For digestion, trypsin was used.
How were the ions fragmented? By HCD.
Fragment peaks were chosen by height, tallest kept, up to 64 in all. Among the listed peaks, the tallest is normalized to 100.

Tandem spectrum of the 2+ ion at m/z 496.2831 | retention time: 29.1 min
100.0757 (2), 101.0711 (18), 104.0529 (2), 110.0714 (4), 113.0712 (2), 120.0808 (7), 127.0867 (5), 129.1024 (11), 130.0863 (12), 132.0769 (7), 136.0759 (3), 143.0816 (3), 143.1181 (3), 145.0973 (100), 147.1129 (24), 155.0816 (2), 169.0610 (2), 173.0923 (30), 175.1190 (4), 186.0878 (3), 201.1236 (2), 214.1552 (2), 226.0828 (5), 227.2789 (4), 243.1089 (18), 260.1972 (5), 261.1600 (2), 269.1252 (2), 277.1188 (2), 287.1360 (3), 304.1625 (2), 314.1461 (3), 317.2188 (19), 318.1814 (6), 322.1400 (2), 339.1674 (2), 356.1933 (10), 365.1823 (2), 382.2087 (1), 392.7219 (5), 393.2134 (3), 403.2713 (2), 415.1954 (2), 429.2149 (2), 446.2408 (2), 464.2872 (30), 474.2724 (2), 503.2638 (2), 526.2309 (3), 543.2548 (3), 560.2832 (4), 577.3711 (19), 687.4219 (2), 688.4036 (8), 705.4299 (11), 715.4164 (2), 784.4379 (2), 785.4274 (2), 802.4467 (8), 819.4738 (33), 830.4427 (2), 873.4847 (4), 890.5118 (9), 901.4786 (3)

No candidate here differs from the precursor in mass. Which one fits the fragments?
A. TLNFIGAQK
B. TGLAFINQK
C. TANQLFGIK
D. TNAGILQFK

C
Totals of matched b and y ions: 2 for A, 2 for B, 11 for C and 4 for D.

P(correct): 99%
Fragment assignments: 101.0711 [imm Q], 120.0808 [imm F], 129.1024 [y1-H2O], 130.0863 [y1-NH3], 145.0973 [a2], 147.1129 [y1], 155.0816 [b2-H2O], 173.0923 [b2], 186.0878 [int. AN], 243.1089 [int. NQ], 260.1972 [y2], 261.1600 [int. LF], 269.1252 [b3-H2O], 287.1360 [b3], 314.1461 [int. ANQ], 317.2188 [y3], 318.1814 [int. LFG], 356.1933 [int. NQL], 415.1954 [b4], 446.2408 [int. QLFG], 464.2872 [y4], 503.2638 [int. NQLF], 577.3711 [y5], 688.4036 [y6-NH3], 705.4299 [y6], 802.4467 [y7-NH3], 819.4738 [y7], 873.4847 [y8-NH3], 890.5118 [y8]